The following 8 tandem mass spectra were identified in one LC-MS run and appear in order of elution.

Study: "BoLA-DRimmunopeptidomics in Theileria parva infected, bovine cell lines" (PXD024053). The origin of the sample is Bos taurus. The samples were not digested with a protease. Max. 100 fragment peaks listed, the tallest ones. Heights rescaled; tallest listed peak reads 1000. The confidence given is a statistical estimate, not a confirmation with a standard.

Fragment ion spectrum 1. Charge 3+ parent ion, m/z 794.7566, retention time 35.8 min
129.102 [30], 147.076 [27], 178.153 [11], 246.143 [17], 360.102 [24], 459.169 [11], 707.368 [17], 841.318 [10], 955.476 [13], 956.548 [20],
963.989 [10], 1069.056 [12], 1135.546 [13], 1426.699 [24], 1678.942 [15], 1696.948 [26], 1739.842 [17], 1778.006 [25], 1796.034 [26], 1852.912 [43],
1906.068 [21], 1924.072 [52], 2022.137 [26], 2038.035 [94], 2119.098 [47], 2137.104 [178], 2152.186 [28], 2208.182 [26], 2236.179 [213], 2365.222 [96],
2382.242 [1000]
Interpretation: DDEVQVVRGHYKGQQIGKVVQ - very strong, 99%
Chemical formula: C103H168N32O33
Theoretical neutral mass: 2381.2452 Da
Measured neutral mass: 2381.248 Da
Peak assignments: parent (2382.242), b20 (2236.179), b19 (2137.104), b18 (2038.035), y17 (1924.072), b19-H2O (2119.098), b16 (1852.912), y19 (2152.186), y1 (147.076), a20 (2208.182), y16 (1796.034), y15 (1696.948), b3 (360.102), b12 (1426.699), y9 (956.548), y2 (246.143), b15 (1739.842), b10 (1135.546), b17++ (955.476), b19++ (1069.056), b4 (459.169)

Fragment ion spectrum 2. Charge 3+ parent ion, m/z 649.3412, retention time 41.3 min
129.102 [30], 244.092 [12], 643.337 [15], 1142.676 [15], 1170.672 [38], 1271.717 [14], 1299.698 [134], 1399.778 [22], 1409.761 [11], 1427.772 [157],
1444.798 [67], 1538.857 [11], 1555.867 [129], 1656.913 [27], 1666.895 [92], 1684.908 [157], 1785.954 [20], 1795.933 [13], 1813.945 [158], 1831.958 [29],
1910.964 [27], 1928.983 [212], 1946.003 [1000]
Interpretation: RASWRIISSIEQKEEN - strong, 90%
Chemical formula: C83H136N26O28
Theoretical neutral mass: 1945.0017 Da
Measured neutral mass: 1945.002 Da
Peak assignments: parent (1946.003), b15 (1813.945), b14 (1684.908), b12 (1427.772), b13 (1555.867), b14-H2O (1666.895), b10 (1170.672), a14 (1656.913), a12 (1399.778), a15 (1785.954), parent-H2O+++ (643.337), a10 (1142.676), b15-H2O (1795.933), y2-H2O (244.092), b12-H2O (1409.761)

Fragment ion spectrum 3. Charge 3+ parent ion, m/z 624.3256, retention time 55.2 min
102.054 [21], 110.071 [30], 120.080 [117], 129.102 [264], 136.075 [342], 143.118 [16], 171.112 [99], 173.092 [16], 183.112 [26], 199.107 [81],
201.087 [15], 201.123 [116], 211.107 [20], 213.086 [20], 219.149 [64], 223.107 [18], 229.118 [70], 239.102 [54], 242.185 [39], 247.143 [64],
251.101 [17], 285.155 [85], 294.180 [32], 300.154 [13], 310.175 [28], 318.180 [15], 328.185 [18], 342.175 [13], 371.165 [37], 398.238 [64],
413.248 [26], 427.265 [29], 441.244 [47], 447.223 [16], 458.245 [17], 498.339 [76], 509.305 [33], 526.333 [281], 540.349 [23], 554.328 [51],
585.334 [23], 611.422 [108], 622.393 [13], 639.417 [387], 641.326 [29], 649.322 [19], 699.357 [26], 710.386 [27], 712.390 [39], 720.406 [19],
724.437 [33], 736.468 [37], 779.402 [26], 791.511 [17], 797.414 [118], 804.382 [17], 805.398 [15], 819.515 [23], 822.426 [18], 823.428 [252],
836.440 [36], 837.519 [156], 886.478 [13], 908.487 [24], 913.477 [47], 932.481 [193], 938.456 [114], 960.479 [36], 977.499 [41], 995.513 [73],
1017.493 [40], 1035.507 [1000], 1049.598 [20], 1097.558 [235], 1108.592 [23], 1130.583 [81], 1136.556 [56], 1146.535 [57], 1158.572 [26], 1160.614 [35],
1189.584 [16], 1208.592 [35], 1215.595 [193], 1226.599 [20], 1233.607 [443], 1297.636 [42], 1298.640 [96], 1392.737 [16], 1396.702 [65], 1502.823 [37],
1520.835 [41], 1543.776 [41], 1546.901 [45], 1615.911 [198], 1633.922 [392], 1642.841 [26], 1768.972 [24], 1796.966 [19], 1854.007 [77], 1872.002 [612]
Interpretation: EVVFVAEPDSKNVYKF - strong, 90%
Chemical formula: C88H131N19O26
Theoretical neutral mass: 1869.9513 Da
Measured neutral mass: 1869.955 Da
Peak assignments: Imm-Y (136.075), y9 (1097.558), Imm-F (120.080), a2 (201.123), b2 (229.118), y12 (1396.702), y11 (1297.636), y13 (1543.776), y10-H2O (1208.592), y2 (294.180), b3-H2O (310.175), y14 (1642.841), a1 (102.054), b2-H2O (211.107), y10 (1226.599), y11++ (649.322), b3 (328.185)
Likely also present: IKGQVIPTPDIRIDSYG, charge 3, m/z 624.68; its peaks: y2 (239.102), b2 (242.185), b4 (427.265), b5 (526.333), b6 (639.417), b7 (736.468), y7 (823.428), b8 (837.519), y8 (938.456), y9 (1035.507), b10 (1049.598), y10 (1136.556), y11 (1233.607), b15 (1633.922)

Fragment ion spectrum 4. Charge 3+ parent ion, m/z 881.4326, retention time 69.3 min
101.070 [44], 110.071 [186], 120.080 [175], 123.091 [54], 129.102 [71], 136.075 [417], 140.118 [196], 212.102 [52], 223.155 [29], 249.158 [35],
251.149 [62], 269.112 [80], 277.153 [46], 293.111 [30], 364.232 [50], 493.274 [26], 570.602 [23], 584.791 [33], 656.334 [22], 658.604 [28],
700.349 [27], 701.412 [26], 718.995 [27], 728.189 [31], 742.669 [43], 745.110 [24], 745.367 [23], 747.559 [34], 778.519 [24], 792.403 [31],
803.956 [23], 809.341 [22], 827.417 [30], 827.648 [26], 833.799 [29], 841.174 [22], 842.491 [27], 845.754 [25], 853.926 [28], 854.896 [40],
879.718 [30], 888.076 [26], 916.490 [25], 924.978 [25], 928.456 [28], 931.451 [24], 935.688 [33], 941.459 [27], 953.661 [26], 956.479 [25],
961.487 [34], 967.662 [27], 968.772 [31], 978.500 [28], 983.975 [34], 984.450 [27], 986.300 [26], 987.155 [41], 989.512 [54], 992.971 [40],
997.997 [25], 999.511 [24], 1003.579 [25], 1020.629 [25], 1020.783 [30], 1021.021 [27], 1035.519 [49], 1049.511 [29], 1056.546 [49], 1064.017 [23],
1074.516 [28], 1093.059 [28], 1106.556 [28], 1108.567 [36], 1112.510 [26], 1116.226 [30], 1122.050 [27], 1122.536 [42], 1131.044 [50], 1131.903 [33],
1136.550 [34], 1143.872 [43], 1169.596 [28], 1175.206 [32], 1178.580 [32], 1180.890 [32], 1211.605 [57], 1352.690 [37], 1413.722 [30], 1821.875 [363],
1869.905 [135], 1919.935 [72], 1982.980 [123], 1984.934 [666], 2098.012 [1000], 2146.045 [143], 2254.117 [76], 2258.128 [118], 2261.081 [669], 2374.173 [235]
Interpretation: DPSEKDHPKFQNVADLYLYLYS - strong, 90%
Chemical formula: C122H176N28O38
Theoretical neutral mass: 2641.2700 Da
Measured neutral mass: 2641.276 Da
Peak assignments: b18 (2098.012), b19 (2261.081), b17 (1984.934), Imm-Y (136.075), b16 (1821.875), b20 (2374.173), Imm-H (110.071), Imm-F (120.080), y2 (269.112), b19++ (1131.044), internal LY (277.153), Imm-Q (101.070), b19-NH3++ (1122.536), b15++ (854.896), b17++ (992.971), internal LY-CO (249.158), b17-H2O++ (983.975), b20-H2O++ (1178.580), y8 (1049.511), b19-H2O++ (1122.050), b17-NH3++ (984.450), b7 (809.341)

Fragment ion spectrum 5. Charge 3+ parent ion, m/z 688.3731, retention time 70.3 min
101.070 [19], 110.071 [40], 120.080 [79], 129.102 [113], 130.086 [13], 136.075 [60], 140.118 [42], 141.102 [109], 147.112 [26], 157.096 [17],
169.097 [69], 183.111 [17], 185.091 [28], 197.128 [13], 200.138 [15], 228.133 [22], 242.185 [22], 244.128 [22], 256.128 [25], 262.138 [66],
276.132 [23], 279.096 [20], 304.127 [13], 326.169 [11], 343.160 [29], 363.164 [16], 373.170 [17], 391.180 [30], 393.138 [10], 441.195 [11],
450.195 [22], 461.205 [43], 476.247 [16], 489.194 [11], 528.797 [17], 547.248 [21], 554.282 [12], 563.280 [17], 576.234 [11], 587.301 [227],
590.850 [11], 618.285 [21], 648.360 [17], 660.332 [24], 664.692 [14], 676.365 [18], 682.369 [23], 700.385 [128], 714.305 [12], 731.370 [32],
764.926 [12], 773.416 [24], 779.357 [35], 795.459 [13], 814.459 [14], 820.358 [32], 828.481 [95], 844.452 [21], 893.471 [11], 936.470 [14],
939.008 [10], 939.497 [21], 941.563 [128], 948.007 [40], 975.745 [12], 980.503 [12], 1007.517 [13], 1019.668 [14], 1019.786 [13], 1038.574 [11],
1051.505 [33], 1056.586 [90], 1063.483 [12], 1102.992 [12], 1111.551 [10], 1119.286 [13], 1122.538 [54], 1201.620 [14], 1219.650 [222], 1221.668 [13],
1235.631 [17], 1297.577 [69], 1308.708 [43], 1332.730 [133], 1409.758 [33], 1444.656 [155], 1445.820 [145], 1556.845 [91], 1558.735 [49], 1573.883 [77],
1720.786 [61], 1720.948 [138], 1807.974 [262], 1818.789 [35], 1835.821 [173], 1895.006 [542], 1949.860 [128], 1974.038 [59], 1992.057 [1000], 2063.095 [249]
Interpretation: APSSFQLLYDLKLPVEDK - very strong, 99%
Chemical formula: C96H151N21O29
Theoretical neutral mass: 2062.0987 Da
Measured neutral mass: 2062.097 Da
Peak assignments: y17 (1992.057), y16 (1895.006), y15 (1807.974), parent (2063.095), y5 (587.301), y10 (1219.650), y12 (1445.820), y14 (1720.948), y11 (1332.730), y6 (700.385), y8 (941.563), y1-H2O (129.102), a2 (141.102), y7 (828.481), y9 (1056.586), Imm-F (120.080), b2 (169.097), y2 (262.138), Imm-Y (136.075), y17-H2O (1974.038), b10 (1122.538), y16++ (948.007), b7 (731.370), y3 (391.180), b4 (343.160), internal PS (185.091), y1 (147.112), b3 (256.128), internal PSSFQL (660.332), internal FQ (276.132), b12++ (682.369), a3 (228.133), internal LK (242.185), internal SSFQ (450.195), y2-H2O (244.128), b8 (844.452), b6 (618.285), internal PSSFQ (547.248), y16-NH3++ (939.497), internal YD (279.096), Imm-Q (101.070), y9++ (528.797), b11 (1235.631), internal PS-CO (157.096), y3-H2O (373.170), internal SFQ (363.164), internal SFQL (476.247), y17+++ (664.692), b9 (1007.517), internal PV (197.128), y1-NH3 (130.086), internal PVED (441.195), internal PVE (326.169), y9-H2O (1038.574), y16-H2O++ (939.008)
Likely also present: LNDYIFSFDKMLDDRGN, charge 3, m/z 688.32; its peaks: y4 (461.205), y5 (576.234), y7 (820.358), y9 (1063.483), y11 (1297.577), y14 (1720.786), y15 (1835.821), y16 (1949.860)

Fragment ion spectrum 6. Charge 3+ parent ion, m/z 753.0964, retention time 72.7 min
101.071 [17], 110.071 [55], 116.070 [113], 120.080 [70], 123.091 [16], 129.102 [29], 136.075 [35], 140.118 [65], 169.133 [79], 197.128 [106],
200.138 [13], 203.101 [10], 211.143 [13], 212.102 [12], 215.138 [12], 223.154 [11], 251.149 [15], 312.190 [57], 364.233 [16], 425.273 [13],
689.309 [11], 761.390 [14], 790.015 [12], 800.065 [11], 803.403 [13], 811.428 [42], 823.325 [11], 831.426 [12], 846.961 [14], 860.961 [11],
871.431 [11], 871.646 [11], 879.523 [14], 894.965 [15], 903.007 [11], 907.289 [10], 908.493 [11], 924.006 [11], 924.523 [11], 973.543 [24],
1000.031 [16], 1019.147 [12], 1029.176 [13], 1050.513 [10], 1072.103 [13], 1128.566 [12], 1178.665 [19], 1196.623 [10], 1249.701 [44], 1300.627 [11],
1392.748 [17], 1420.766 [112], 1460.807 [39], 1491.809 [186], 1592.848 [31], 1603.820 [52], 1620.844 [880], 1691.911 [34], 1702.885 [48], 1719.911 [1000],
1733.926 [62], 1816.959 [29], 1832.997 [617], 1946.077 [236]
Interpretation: VPLYRHIADLAGNAEVILPVP - very strong, 99%
Chemical formula: C105H169N27O28
Theoretical neutral mass: 2256.2630 Da
Measured neutral mass: 2256.267 Da
Peak assignments: b16 (1719.911), b15 (1620.844), b17 (1832.997), b18 (1946.077), b14 (1491.809), y1 (116.070), b13 (1420.766), b2 (197.128), a2 (169.133), y3 (312.190), Imm-H (110.071), b15-NH3 (1603.820), b16-NH3 (1702.885), b11 (1249.701), Imm-Y (136.075), a16 (1691.911), a15 (1592.848), b18++ (973.543), b10 (1178.665), internal HI (251.149), b7 (879.523), internal PL (211.143), y4 (425.273), y2 (215.138), b17-NH3++ (908.493), internal HI-CO (223.154)

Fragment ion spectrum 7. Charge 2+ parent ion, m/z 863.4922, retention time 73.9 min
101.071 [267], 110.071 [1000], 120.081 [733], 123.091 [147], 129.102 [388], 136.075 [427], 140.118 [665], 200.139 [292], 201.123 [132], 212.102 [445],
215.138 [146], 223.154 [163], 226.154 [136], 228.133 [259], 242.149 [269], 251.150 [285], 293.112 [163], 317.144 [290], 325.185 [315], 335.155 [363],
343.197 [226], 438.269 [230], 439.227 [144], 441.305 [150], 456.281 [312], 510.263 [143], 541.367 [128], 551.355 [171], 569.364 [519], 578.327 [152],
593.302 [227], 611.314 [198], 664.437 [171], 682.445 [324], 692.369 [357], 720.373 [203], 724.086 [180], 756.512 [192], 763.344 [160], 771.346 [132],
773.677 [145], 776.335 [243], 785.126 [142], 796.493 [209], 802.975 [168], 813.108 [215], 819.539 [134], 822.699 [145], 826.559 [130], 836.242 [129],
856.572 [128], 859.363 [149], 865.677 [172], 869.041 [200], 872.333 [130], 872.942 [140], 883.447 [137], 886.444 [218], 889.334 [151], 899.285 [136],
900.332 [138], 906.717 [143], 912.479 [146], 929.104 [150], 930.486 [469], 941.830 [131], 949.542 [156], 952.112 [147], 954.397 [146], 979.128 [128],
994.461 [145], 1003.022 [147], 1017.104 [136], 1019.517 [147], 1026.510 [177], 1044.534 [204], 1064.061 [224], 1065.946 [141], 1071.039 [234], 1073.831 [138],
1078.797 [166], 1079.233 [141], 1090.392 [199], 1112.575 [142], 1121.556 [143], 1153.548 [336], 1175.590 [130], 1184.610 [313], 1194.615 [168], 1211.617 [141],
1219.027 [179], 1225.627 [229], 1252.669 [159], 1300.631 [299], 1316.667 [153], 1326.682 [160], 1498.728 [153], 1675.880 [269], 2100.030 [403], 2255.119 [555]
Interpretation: IQTLLINPNIATVQTS - strong, 90%
Chemical formula: C76H132N20O25
Theoretical neutral mass: 1724.9672 Da
Measured neutral mass: 1724.970 Da
Peak assignments: b5 (569.364), y9 (930.486), y3 (335.155), b6 (682.445), b3-H2O (325.185), b4 (456.281), y3-H2O (317.144), b2 (242.149), Imm-Q (101.071), b4-H2O (438.269), b3 (343.197), b7 (796.493), y10 (1044.534), y10-H2O (1026.510), b5-H2O (551.355), b6-H2O (664.437), internal TLLI (441.305), y9-H2O (912.479), internal INPN (439.227), a5 (541.367)

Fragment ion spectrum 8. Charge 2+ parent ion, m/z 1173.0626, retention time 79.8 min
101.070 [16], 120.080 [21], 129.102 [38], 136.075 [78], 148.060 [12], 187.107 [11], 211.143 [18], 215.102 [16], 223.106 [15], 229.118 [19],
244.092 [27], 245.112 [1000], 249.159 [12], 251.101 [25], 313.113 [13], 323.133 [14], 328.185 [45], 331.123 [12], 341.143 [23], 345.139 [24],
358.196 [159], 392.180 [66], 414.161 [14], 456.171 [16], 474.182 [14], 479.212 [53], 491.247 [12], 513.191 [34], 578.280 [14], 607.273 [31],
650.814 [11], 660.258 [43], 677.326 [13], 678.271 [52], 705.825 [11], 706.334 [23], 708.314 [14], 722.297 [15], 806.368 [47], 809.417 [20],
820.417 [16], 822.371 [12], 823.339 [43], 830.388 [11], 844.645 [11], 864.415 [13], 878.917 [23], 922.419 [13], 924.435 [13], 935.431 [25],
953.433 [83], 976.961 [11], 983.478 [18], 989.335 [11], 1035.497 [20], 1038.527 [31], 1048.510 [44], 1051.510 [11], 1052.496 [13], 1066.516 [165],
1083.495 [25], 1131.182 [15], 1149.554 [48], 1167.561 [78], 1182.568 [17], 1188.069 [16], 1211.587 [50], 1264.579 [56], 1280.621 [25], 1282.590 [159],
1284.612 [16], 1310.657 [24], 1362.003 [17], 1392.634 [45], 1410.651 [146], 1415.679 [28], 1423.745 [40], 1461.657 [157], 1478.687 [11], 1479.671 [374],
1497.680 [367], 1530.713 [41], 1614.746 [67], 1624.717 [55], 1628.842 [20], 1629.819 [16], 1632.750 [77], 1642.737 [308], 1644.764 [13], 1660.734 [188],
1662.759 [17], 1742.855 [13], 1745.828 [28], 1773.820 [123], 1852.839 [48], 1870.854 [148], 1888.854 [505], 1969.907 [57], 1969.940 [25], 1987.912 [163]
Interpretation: ETQDGFKFLTDQSYIDVLPE - very strong, 99%
Chemical formula: C106H157N23O37
Theoretical neutral mass: 2344.1111 Da
Measured neutral mass: 2344.111 Da
Peak assignments: y2 (245.112), b16 (1888.854), b13-H2O (1479.671), b13 (1497.680), b14-H2O (1642.737), b14 (1660.734), b9 (1066.516), b17 (1987.912), b11 (1282.590), y3 (358.196), b16-H2O (1870.854), b12 (1410.651), b15 (1773.820), b8 (953.433), b10 (1167.561), Imm-Y (136.075), a14 (1632.750), internal YID (392.180), b17-H2O (1969.907), b11-H2O (1264.579), internal SYID (479.212), b6 (678.271), b10-H2O (1149.554), b7 (806.368), b12-H2O (1392.634), internal IDV (328.185), b9-H2O (1048.510), b6-H2O (660.258), b5-H2O (513.191), a9 (1038.527), a15 (1745.828), internal QD (244.092), b8-H2O (935.431), internal SY (251.101), y17-NH3 (1969.940), internal TQD (345.139), b3-H2O (341.143), Imm-F (120.080), internal ID (229.118), internal LP (211.143), b4-H2O (456.171), internal DV (215.102), Imm-Q (101.070), internal SY-CO (223.106), b4 (474.182), internal DQS-H2O (313.113), y1 (148.060), internal YIDV (491.247), b14-NH3++ (822.371), internal DQS (331.123), b12++ (705.825), internal DV-CO (187.107)